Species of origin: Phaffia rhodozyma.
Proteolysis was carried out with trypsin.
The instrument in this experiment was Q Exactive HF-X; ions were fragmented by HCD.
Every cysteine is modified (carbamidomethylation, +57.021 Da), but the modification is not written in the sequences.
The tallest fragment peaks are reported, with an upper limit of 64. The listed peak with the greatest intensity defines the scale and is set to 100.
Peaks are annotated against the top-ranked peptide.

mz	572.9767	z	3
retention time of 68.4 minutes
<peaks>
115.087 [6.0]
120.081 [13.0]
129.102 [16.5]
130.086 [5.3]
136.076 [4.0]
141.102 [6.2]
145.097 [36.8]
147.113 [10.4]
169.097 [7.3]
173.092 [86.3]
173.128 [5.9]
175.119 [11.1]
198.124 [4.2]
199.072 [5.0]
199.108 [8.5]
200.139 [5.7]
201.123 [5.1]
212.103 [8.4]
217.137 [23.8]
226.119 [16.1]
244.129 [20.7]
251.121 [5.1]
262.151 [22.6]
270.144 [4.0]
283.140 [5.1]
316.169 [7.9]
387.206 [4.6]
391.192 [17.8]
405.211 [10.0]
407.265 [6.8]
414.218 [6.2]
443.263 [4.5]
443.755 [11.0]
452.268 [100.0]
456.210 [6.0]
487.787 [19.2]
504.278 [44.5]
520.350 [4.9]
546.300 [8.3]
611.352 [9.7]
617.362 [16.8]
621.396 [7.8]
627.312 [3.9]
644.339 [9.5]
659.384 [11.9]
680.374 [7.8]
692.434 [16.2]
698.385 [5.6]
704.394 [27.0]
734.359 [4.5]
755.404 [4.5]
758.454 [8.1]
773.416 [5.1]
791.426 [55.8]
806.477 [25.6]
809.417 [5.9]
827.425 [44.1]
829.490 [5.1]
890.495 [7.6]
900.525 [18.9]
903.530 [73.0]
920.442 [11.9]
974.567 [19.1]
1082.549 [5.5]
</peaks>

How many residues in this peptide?
17 residues in total.

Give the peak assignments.
mz,ion
175.119,y1 +R
262.151,y2 +S
391.192,y3 +E
504.278,y4 +L
617.362,y5 +I
704.394,y6 +S
791.426,y7 +S
890.495,y8 +V
173.092,b2 +AT
244.129,b3 +A
611.352,b7
698.385,b8 +S
827.425,b9 +E
414.218,b9^2
773.416,y7-18
226.119,b3-18
680.374,b8-18
809.417,b9-18
405.211,b9-18^2
1082.549,b12-18
145.097,a2
141.102,int. PA-28
169.097,int. PA
173.128,int. SI-28
200.139,int. AK
201.123,int. SI
456.210,int. PAASE

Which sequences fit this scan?
ATAKPAASEVSSILESR
Certainty: firm